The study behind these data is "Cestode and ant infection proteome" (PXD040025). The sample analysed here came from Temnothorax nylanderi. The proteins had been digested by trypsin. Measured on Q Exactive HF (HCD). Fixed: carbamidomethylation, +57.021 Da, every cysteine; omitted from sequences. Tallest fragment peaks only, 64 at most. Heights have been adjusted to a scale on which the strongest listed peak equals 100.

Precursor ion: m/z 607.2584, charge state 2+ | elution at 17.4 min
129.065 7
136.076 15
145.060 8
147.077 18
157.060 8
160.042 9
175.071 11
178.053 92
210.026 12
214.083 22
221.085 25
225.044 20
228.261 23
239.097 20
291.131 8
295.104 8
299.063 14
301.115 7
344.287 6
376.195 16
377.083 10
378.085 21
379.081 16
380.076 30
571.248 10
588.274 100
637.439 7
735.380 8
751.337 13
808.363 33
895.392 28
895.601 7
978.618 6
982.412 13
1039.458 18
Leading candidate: SSGSSGYPDNSR
Posterior probability: 99%
Modifications: none
Elemental formula: C47H72N16O22
Calculated mass: 1212.5007 Da
Matched intensity: 48%
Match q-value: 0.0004
Precursor neutral mass: 1212.502 Da
Matched peaks: {"imm Y": 136.076, "SG internal": 145.060, "a2": 147.077, "b2-H2O": 157.060, "b2": 175.071, "b3-H2O": 214.083, "b4-H2O": 301.115, "y3": 376.195, "y5-NH3": 571.248, "y5": 588.274, "y6": 751.337, "y7": 808.363, "y8": 895.392, "y9": 982.412, "y10": 1039.458}